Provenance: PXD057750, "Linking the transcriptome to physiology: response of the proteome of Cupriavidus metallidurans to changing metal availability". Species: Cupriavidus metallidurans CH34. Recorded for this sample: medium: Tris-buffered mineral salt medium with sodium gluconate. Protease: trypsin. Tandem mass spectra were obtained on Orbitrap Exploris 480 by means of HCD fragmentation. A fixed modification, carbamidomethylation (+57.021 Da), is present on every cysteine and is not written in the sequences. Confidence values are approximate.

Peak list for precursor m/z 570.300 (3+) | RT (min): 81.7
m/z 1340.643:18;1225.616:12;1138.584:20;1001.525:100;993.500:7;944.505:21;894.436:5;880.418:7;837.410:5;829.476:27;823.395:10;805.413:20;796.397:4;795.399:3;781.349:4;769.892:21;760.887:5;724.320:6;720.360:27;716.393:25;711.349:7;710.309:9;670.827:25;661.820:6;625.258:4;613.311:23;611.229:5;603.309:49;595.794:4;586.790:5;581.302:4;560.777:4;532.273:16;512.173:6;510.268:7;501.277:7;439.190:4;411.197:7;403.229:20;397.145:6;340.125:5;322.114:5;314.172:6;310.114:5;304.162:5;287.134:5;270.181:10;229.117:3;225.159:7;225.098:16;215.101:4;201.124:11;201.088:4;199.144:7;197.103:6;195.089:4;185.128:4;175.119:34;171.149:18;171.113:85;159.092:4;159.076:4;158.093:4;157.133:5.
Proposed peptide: VAVVDSHGDLLAEVER [confident]
Chemical formula: C73H121N21O26
Bond coverage: 15 of 15
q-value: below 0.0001
Protein match: Cobalamin (Vitamin B12) synthesis (cobW, Q1LS65)
Protein's organism: Cupriavidus metallidurans
Observed mass: 1707.878 Da
Order not shown by the fragments: none
Peak annotations:
m/z 175.119: y1 +R
m/z 304.162: y2 +E
m/z 403.229: y3 +V
m/z 532.273: y4 +E
m/z 603.309: y5 +A
m/z 716.393: y6 +L
m/z 829.476: y7 +L
m/z 944.505: y8 +D
m/z 1001.525: y9 +G
m/z 1138.584: y10 +H
m/z 1225.616: y11 +S
m/z 613.311: y11(2+)
m/z 1340.643: y12 +D
m/z 670.827: y12(2+)
m/z 720.360: y13(2+) +V
m/z 769.892: y14(2+) +V
m/z 805.413: y15(2+) +A
m/z 171.113: b2 +VA
m/z 270.181: b3 +V
m/z 880.418: b9
m/z 993.500: b10 +L
m/z 158.093: y1-NH3
m/z 287.134: y2-NH3
m/z 661.820: y12-H2O(2+)
m/z 711.349: y13-H2O(2+)
m/z 760.887: y14-H2O(2+)
m/z 157.133: internal LA-CO
m/z 171.149: internal VV-CO
m/z 185.128: internal LA
m/z 195.089: internal HG
m/z 197.103: internal SH-CO
m/z 199.144: internal VV
m/z 201.088: internal AE
m/z 201.124: internal DL-CO
m/z 215.101: internal VD
m/z 225.098: internal SH
m/z 229.117: internal DL
m/z 310.114: internal HGD
m/z 314.172: internal VVD
m/z 322.114: internal DSH-H2O
m/z 340.125: internal DSH
m/z 397.145: internal DSHG
m/z 439.190: internal VDSH